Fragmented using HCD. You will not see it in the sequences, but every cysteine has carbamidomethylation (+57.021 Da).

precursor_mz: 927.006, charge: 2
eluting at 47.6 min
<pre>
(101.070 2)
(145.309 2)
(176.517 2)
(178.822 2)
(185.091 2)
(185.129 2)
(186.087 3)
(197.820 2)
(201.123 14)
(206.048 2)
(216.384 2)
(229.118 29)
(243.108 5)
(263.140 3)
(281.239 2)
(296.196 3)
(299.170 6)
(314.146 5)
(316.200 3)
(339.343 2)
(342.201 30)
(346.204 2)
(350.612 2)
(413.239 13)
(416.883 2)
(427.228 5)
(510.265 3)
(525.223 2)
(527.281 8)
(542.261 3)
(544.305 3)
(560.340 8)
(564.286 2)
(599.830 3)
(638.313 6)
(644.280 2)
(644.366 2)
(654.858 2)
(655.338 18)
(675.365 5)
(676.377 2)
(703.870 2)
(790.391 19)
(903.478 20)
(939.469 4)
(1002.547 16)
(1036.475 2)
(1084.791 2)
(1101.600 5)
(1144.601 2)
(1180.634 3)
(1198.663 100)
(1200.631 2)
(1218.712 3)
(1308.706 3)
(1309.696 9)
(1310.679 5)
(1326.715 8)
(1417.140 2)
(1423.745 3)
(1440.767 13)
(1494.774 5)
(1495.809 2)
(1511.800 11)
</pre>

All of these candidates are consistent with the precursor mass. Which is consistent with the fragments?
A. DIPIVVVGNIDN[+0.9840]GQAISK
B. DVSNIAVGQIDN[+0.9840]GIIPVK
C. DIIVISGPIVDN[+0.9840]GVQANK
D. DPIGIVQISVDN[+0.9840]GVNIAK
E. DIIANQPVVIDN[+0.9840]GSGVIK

Option E.

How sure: 0.99
What each peak is: immonium Q at 101.070 | internal-IA at 185.129 | internal-AN at 186.087 | a2 at 201.123 | b2 at 229.118 | internal-NQ at 243.108 | internal-PVV at 296.196 | internal-IAN at 299.170 | internal-ANQ at 314.146 | b3 at 342.201 | b4 at 413.239 | internal-IANQ at 427.228 | b5 at 527.281 | y6 at 560.340 | y12 2+ at 599.830 | b6-NH3 at 638.313 | y13-H2O 2+ at 654.858 | b6 at 655.338 | y7 at 675.365 | y8 at 790.391 | y9 at 903.478 | y10 at 1002.547 | y11 at 1101.600 | y12 at 1198.663 | y13-H2O at 1308.706 | y13-NH3 at 1309.696 | y13 at 1326.715 | y14-NH3 at 1423.745 | y14 at 1440.767 | y15-NH3 at 1494.774 | y15 at 1511.800